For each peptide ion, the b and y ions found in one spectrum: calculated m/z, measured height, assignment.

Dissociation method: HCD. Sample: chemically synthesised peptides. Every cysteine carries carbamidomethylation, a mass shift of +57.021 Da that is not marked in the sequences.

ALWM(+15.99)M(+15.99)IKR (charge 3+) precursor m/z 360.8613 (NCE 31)
175.119|0.992 = y1, 185.128|0.442 = b2, 282.170|0.141 = y4^2+, 303.214|0.290 = y2, 355.688|0.544 = y5^2+, 416.298|0.420 = y3
448.728|1.000 = y6^2+, 505.270|0.051 = y7^2+, 563.333|0.649 = y4, 710.369|0.441 = y5, 896.448|0.025 = y6

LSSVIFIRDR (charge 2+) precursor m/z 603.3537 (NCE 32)
175.119|1.000 = y1, 201.123|0.211 = b2, 288.155|0.113 = b3, 290.146|0.091 = y2, 353.703|0.037 = y5^2+, 387.224|0.160 = b4
410.245|0.096 = y6^2+, 459.780|0.083 = y7^2+, 503.296|0.294 = y8^2+, 546.812|0.296 = y9^2+, 559.331|0.028 = y4, 706.399|0.206 = y5
819.484|0.200 = y6, 916.561|0.041 = b8, 1031.588|0.815 = b9, 1092.616|0.043 = y9

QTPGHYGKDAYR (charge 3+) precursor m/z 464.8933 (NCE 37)
175.119|0.683 = y1, 338.182|0.097 = y2, 409.219|0.739 = y3, 436.717|0.133 = y7^2+, 505.246|0.351 = y8^2+, 524.246|0.754 = y4
533.757|0.336 = y9^2+, 582.283|0.290 = y10^2+, 652.341|0.185 = y5, 709.363|1.000 = y6, 872.426|0.892 = y7, 1066.506|0.115 = y9

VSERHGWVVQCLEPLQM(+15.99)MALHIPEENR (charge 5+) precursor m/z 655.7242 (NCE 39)
175.119|0.168 = y1, 187.108|0.038 = b2, 274.127|0.051 = y4^2+, 289.162|0.209 = y2, 322.654|0.032 = y5^2+, 333.670|0.027 = b6^2+
393.540|0.026 = b10^3+, 418.204|0.126 = y3, 426.709|0.570 = b7^2+, 446.884|0.021 = b11^3+, 447.725|0.033 = y7^2+, 472.251|0.057 = b4
476.243|0.786 = b8^2+, 504.267|0.012 = y8^2+, 525.778|0.365 = b9^2+, 539.786|0.020 = y9^2+, 547.247|0.045 = y4, 565.617|0.016 = y14^3+
589.807|0.365 = b10^2+, 609.310|0.058 = b5, 644.300|1.000 = y5, 666.332|0.087 = b6, 669.822|0.153 = b11^2+, 678.824|0.022 = y11^2+
689.336|0.016 = b17^3+, 726.364|0.020 = b12^2+, 742.853|0.013 = y12^2+, 757.384|0.213 = y6, 790.886|0.019 = b13^2+, 799.395|0.015 = y13^2+
839.412|0.019 = b14^2+, 847.921|0.048 = y14^2+, 852.411|0.160 = b7, 894.443|0.237 = y7, 951.480|0.178 = b8, 1007.527|0.077 = y8
1050.548|0.143 = b9, 1078.564|0.074 = y9, 1178.607|0.050 = b10

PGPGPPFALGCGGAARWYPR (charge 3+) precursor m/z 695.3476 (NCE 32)
136.074|0.269 = immonium Y, 155.081|0.701 = b2, 175.119|0.272 = y1, 252.134|0.249 = b3, 272.172|0.106 = y2, 309.156|0.302 = b4
406.208|0.193 = b5, 517.270|0.149 = y9^2+, 625.796|0.314 = y11^2+, 682.338|0.590 = y12^2+, 717.857|0.410 = y13^2+, 721.367|0.146 = b8
791.391|0.241 = y14^2+, 839.917|1.000 = y15^2+, 888.444|0.516 = y16^2+, 916.954|0.616 = y17^2+, 965.481|0.297 = y18^2+, 993.991|0.911 = y19^2+

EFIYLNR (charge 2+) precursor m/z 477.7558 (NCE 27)
175.119|0.037 = y1, 277.118|0.184 = b2, 283.158|0.053 = y4^2+, 289.162|0.168 = y2, 339.700|0.053 = y5^2+, 390.202|0.019 = b3
402.246|0.448 = y3, 413.235|0.006 = y6^2+, 553.266|0.004 = b4, 565.309|1.000 = y4, 678.393|0.415 = y5, 825.462|0.017 = y6